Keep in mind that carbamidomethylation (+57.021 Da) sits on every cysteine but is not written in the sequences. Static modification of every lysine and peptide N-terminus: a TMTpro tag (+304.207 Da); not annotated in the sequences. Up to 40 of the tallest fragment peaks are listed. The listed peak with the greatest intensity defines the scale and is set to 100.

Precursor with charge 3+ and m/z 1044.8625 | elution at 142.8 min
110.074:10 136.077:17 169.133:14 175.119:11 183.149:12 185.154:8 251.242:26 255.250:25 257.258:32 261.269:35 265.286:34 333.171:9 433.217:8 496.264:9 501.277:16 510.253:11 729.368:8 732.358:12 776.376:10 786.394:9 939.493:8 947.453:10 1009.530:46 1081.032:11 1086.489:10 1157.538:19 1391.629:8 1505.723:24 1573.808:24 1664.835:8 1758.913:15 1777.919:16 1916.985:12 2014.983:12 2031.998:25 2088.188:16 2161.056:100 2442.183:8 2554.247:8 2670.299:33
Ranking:
1. NM(ox)ITGTAPLDGCILVVAANDGPMPQTR [90%]
Modified residues: oxidation on M2
Theoretical neutral mass: 3131.5738 Da
Precursor mass error: -2.6 ppm
Cleavages seen: 9 of 26
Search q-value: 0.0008
Neutral mass: 3131.566 Da
Residues the ladder does not order: N1-A7, P8-I13, A18-D20, P22-M23, P24-T26
Peaks accounted for: 175.119: y1 | 501.277: y4 | 729.368: y6 | 786.394: y7 | 1086.489: y10 | 1157.538: y11 | 1009.530: b7 | 1664.835: b13 | 1777.919: b14
Likely co-fragmented peptide: SPPSAGYLVMVSHGASADEPPSLDPVQSFSQEAVNSGR, charge 4, m/z 1044.51; its peaks: 433.217: y4 | 947.453: y9 | 1758.913: b15 | 1916.985: b17 | 2014.983: y19 | 2161.056: b19 | 2442.183: b22 | 2670.299: b24

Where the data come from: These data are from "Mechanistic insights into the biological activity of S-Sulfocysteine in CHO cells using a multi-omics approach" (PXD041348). Biological source: Cricetulus griseus. The sample: run type: fraction series; strain: CHO-K1 GS; material: cells; extract: tryptic peptides, high pH reversed-phase fraction; fraction: fraction 3. The proteins were cleaved with trypsin. Measured on timsTOF Pro.